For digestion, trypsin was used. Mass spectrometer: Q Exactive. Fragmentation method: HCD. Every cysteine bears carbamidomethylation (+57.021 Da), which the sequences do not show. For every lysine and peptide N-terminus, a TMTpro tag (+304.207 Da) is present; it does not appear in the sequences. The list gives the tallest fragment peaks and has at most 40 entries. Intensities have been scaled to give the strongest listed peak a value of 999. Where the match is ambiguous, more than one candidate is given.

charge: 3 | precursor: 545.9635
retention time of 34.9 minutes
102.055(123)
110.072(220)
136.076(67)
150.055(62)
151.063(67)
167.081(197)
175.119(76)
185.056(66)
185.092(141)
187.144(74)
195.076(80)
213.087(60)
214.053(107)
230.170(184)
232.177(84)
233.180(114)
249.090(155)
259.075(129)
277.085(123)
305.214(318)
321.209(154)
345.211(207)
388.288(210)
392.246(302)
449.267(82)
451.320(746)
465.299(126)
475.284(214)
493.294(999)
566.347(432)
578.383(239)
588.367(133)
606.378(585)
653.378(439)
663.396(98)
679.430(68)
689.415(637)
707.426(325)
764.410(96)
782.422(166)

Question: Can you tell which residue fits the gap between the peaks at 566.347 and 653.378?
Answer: A residue mass of 87.032, that of serine (S), matches the observed gap of 87.031.

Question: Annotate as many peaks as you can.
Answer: 102.055 immonium E, 249.090 TM(+15.99) internal, 259.075 M(+15.99)E-H2O internal, 277.085 M(+15.99)E internal, 305.214 intact tag, 392.246 b1, 451.320 y1, 465.299 a2, 475.284 b2-H2O, 493.294 b2, 566.347 y2, 578.383 a3, 588.367 b3-H2O, 606.378 b3, 653.378 y3, 679.430 a4, 689.415 b4-H2O, 707.426 b4, 764.410 y4-H2O, 782.422 y4

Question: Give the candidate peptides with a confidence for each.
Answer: STLTM(+15.99)ESDK - 0.99

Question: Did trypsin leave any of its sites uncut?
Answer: None present.

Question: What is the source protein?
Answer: Clathrin heavy chain 2 (CLTCL1, P53675), residues 28 to 36; number of other genes with the same peptide: 1.